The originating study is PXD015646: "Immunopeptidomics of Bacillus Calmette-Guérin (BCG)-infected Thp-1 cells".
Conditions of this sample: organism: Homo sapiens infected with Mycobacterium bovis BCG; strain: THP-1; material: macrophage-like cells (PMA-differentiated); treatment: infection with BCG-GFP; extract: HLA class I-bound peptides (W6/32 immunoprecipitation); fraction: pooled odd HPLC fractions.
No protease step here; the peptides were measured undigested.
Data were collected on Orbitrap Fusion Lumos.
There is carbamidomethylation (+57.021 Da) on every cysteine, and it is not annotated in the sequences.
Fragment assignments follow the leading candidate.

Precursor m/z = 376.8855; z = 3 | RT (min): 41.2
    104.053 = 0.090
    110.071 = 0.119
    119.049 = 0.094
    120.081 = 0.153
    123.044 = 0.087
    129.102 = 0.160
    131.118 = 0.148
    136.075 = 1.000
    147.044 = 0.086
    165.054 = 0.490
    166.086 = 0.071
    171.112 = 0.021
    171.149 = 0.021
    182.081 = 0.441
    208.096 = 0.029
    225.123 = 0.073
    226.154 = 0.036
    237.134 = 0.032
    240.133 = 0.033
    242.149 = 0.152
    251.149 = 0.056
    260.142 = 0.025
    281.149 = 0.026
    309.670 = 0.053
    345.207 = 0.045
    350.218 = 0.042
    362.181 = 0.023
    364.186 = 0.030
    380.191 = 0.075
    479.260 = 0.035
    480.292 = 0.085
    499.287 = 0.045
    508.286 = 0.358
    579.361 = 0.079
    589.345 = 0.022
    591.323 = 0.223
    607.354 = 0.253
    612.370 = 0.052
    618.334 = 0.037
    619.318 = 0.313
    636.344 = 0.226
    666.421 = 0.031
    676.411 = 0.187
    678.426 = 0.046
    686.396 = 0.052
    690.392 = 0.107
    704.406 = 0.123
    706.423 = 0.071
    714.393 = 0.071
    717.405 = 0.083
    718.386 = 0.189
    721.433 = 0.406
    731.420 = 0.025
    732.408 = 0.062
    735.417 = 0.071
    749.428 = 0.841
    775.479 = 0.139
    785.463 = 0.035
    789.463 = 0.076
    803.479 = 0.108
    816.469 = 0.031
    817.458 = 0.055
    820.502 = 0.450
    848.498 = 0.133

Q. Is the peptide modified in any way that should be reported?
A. None to report.

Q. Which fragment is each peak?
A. y1 = 182.081, y2 = 281.149, y8++ = 508.286, b2 = 242.149, b4 = 499.287, b5 = 612.370, b6 = 749.428, b7 = 848.498, b2-NH3 = 225.123, b6-H2O = 731.420, b6-NH3 = 732.408, a6 = 721.433, a7 = 820.502, int LHV = 350.218, int ELH-H2O = 362.181, int ELH = 380.191, int ELHV = 479.260, H immonium = 110.071, Y immonium = 136.075

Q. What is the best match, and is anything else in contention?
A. {"LQKELHVVY": "99%"}

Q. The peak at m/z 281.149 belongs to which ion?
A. It is y2 at m/z 281.149: the last 2 residues (VY), charge 1+.

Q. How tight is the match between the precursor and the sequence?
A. Compared with the calculated m/z (376.8852), the error amounts to +0.7 ppm.

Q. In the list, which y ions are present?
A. y1, y2 and y8.

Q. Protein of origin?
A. Ras GTPase-activating protein 1 (RASA1, P20936, Homo sapiens), residues 731 to 739.